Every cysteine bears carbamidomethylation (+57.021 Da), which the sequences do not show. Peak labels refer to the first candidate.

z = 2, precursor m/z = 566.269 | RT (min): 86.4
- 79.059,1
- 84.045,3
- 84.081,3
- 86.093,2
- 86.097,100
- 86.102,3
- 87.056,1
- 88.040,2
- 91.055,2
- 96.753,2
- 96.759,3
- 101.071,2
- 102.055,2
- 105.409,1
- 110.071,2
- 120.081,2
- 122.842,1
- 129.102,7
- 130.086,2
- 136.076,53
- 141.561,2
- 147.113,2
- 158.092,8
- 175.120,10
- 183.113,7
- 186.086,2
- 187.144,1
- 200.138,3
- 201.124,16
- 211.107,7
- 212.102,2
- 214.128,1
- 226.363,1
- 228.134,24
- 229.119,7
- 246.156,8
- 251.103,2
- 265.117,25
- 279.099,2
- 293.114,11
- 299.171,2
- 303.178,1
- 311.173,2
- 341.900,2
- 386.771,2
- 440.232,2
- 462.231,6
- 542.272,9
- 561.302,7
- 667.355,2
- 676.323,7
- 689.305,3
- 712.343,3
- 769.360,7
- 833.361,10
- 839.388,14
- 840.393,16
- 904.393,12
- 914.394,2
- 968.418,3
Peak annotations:
y1 +R: 175.120
y4 +GFY: 542.272
y5 +M[Oxidation]: 689.305
y7 +GS: 833.361
y8 +A: 904.393
b2 +IN: 228.134
b3 +A: 299.171
y1-NH3: 158.092
y6-CH4SO: 712.343
y7-CH4SO: 769.360
b2-NH3: 211.107
a2: 200.138
NA internal: 186.086
imm L/I: 86.097
imm N: 87.056
imm F: 120.081
imm Y: 136.076
Possible peptides:
1) INAGSM[Oxidation]GFYR (fairly confident)
Elemental formula: C49H74N14O15S
Backbone bonds with an ion: 5 of 9
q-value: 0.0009
Protein: Aminopeptidase (TRIADDRAFT_63531, B3RHX6)
Measured neutral mass: 1130.523 Da
Order not fixed by the main ion series: I1-N2, G4-S5, G7-Y9

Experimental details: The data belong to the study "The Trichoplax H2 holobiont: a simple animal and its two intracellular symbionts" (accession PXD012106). Species: Trichoplax sp. H2. Recorded for this sample: material: whole animals. The proteins were cleaved with trypsin. MS2 spectra: HCD, acquired on Q Exactive.